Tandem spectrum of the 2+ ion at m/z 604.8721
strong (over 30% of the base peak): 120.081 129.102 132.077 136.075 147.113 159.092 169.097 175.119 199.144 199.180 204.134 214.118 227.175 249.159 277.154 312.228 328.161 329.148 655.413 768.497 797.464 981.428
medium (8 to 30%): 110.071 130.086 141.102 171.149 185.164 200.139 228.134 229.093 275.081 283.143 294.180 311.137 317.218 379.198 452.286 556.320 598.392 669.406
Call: VNNIIGPALIGK
How sure: 99%
Mods: none; Share of listed intensity explained: 34%; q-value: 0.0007; Order not fixed by the main ion series: V1-N2, P7-L9
Ion assignments: 147.113 is y1 +K | 204.134 is y2 +G | 317.218 is y3 +I | 598.392 is y6 +PAL | 655.413 is y7 +G | 768.497 is y8 +I | 214.118 is b2 +VN | 328.161 is b3 +N | 129.102 is y1-H2O | 130.086 is y1-NH3 | 311.137 is b3-NH3 | 452.286 is int PALIG

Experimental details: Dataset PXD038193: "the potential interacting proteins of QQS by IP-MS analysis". Organism of origin: Arabidopsis thaliana. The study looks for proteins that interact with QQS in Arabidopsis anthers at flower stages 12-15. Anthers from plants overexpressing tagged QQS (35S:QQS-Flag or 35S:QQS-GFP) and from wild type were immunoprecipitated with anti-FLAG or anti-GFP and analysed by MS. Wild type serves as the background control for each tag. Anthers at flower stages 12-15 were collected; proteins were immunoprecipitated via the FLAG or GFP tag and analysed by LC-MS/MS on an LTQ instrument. Conditions of this sample: material: anthers; time: flower stage 12-15; genotype: QQS overexpression (35S:QQS-Flag); extract: anti-FLAG immunoprecipitation. Peptides were generated by digestion with trypsin. The peptide ions were fragmented by HCD; the mass spectrometer was LTQ.